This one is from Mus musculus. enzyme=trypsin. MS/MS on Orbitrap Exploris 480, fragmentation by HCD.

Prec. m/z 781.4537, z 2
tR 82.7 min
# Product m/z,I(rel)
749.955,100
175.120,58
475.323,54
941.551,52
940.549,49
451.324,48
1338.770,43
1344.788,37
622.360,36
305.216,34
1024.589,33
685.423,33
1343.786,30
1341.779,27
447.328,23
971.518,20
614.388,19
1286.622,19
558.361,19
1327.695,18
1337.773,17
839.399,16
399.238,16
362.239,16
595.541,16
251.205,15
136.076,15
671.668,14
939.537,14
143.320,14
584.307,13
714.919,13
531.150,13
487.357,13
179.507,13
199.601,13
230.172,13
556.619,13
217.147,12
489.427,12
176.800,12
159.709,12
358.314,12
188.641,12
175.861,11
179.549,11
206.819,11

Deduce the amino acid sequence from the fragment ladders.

In neutral form, the 2+ precursor at m/z 781.4537 has a mass of 1560.893 Da.

y series, reading in from the C-terminus, initial value water plus a proton (19.018):
y1 451.324: +432.306 = K(+304.21)
y2 614.388: +163.064 = Y
y3 685.423: +71.035 = A
y 940.549: +255.126 = a stretch of undetermined residues
From: last y ion; to: whole peptide (MH+); difference: 621.35 = a stretch of undetermined residues

b fragments, read from the N-terminus, starting with one proton (1.007):
b1 362.239: +361.232 = G with the terminal +304.21
b2 475.323: +113.084 = L/I
b3 622.360: +147.037 = M(+15.99)

From these steps alone: [TMTpro]-GLM[Oxidation][255.126]AYK[TMTpro]. Each L may be isoleucine.

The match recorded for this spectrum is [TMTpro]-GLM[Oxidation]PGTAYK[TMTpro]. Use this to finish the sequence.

255.126 = PGT (calculated 255.122)
Peptide mass: 1560.883 Da (calculated).

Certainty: 99%
Annotation: 475.32 -> b2, 941.55 -> y6 isotope, 940.55 -> y6, 451.32 -> y1, 622.36 -> b3, 305.22 -> intact tag, 685.42 -> y3, 447.33 -> a2, 614.39 -> y2, 558.36 -> b3-CH4SO, 362.24 -> b1, 136.08 -> imm. Y